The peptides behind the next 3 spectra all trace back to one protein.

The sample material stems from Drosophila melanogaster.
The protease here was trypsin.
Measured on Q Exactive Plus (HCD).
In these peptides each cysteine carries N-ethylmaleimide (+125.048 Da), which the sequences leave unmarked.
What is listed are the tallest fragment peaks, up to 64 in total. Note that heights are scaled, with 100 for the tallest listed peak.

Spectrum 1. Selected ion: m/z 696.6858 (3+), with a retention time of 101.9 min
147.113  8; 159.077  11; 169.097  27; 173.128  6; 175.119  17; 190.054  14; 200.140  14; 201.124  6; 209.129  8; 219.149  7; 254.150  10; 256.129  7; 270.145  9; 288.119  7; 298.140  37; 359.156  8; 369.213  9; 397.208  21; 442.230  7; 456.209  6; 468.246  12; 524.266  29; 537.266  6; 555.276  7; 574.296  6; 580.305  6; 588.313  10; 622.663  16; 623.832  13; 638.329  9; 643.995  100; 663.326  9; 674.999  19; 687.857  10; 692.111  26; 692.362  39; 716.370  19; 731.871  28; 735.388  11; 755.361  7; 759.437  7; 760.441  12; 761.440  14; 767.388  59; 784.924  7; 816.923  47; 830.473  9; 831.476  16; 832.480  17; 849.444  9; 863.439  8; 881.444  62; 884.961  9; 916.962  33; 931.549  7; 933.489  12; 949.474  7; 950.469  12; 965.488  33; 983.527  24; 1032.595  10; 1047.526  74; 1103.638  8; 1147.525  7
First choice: ASPAEVASEAKPSSLNM(ox)NIR 0.99
Annotated peaks: y1 at 175.119; y5 at 663.326; y7 at 863.439; y8 at 950.469; y9 at 1047.526; y9^2+ at 524.266; y10^2+ at 588.313; y11^2+ at 623.832; y13^2+ at 731.871; y14^2+ at 767.388; y15^2+ at 816.923; y16^2+ at 881.444; y17^2+ at 916.962; y18^2+ at 965.488; y18^3+ at 643.995; b2 at 159.077; b3 at 256.129; b5 at 456.209; b6 at 555.276; y9-64 at 983.527; y14-64^2+ at 735.388; y15-64^2+ at 784.924; y16-64^2+ at 849.444; y17-64^2+ at 884.961; y18-64^2+ at 933.489; b6-18 at 537.266; PA internal at 169.097; SL-28 internal at 173.128; AK internal at 200.140; SL internal at 201.124; ASE internal at 288.119; PAE internal at 298.140; ASEA internal at 359.156; PAEV internal at 397.208; PAEVA internal at 468.246

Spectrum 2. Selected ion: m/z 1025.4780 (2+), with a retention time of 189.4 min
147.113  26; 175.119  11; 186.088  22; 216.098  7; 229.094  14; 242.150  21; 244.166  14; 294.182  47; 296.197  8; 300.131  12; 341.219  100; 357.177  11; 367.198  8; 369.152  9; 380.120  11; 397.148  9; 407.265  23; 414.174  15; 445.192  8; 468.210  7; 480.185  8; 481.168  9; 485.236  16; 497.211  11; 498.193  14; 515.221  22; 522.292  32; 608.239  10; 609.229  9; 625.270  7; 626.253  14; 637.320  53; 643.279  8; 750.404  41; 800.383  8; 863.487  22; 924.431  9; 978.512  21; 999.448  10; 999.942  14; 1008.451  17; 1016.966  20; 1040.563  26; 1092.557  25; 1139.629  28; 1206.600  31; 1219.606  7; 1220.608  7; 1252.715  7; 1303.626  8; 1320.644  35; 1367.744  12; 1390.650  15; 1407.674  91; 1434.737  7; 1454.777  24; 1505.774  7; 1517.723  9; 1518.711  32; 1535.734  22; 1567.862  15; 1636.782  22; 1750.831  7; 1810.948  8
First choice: ANNNTQSNNNDLLDDLFK 0.99
Annotated peaks: y1 at 147.113; y2 at 294.182; y3 at 407.265; y4 at 522.292; y5 at 637.320; y6 at 750.404; y7 at 863.487; y8 at 978.512; y9 at 1092.557; y10 at 1206.600; y11 at 1320.644; y12 at 1407.674; y13 at 1535.734; y14 at 1636.782; y15 at 1750.831; b2 at 186.088; b3 at 300.131; b4 at 414.174; b5 at 515.221; b6 at 643.279; y11-17 at 1303.626; y12-17 at 1390.650; y13-18 at 1517.723; y13-17 at 1518.711; y16-17^2+ at 924.431; b4-17 at 397.148; b5-18 at 497.211; b5-17 at 498.193; b6-18 at 625.270; b6-17 at 626.253; precursor-17^2+ at 1016.966; NT internal at 216.098; NN internal at 229.094

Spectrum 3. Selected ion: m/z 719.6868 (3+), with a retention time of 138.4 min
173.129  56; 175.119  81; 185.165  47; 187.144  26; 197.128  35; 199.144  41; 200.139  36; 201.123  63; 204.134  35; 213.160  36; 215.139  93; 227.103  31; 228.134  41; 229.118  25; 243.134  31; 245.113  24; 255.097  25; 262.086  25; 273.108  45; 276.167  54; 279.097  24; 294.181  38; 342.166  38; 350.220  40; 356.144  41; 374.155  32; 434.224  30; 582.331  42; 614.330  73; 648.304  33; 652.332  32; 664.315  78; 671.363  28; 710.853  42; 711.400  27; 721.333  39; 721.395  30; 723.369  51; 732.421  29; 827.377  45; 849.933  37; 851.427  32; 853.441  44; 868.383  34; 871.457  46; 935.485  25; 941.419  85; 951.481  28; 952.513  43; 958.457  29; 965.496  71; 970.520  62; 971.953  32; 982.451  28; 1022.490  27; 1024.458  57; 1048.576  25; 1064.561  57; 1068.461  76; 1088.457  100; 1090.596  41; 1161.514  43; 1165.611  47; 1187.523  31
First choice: ELADKVTNVVM(ox)NYTETEGK 0.99
Annotated peaks: y2 at 204.134; y4 at 434.224; y6 at 664.315; y7 at 827.377; y8 at 941.419; y9 at 1088.457; y10 at 1187.523; b2 at 243.134; b8 at 871.457; b9 at 970.520; y9-64 at 1024.458; b8-18 at 853.441; b9-18 at 952.513; a2 at 215.139

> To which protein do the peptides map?
Liquid facets-Related, isoform D (lqfR, Q8IN05).

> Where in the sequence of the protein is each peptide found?
ELADKVTNVVMNYTETEGK (13-31), ASPAEVASEAKPSSLNMNIR (250-269), ANNNTQSNNNDLLDDLFK (342-359).

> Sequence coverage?
They cover 4% of the protein, 57 of its 1415 residues.